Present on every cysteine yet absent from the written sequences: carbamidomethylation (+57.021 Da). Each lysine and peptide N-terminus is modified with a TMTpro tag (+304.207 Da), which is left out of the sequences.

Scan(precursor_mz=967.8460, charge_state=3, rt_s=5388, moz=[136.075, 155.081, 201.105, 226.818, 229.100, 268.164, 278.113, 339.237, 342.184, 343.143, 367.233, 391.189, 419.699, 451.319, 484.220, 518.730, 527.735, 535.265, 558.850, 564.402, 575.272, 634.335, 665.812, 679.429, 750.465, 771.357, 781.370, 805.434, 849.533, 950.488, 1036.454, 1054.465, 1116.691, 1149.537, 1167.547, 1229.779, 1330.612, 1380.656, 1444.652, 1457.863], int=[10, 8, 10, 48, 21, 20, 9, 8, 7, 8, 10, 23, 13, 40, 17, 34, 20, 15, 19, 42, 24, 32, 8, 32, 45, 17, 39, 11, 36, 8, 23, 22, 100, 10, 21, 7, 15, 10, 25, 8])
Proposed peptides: {"DDVM[+15.9949]GESLYNPMLPGIVADLK": 0.99}
Molecular formula: C116[13C]14H211N25[15N]4O40S2; Mass error: +0.0 ppm; Share of listed intensity explained: 74%; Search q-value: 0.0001; Observed mass: 2900.516 Da; Order not fixed by the main ion series: D1-D2, G5-S7, P11-M12, P14-I16
Labelled peaks: y1 (451.32), y2 (564.40), y3 (679.43), y4 (750.47), y5 (849.53), y8 (1116.69), y8^2 (558.85), y9 (1229.78), y11 (1457.86), b2 (535.27), b3 (634.34), b4 (781.37), b7 (1054.47), b8 (1167.55), b9 (1330.61), b10 (1444.65), b7-H2O (1036.45), b8-H2O (1149.54), b10-CH4SO (1380.66), PG internal (155.08), PM-CO internal (201.11), PM internal (229.10), LPG internal (268.16), YN internal (278.11), PML internal (342.18), NPM internal (343.14), PGIV internal (367.23), imm Y (136.08)

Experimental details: Protease used: trypsin. MS used: Orbitrap Fusion Lumos.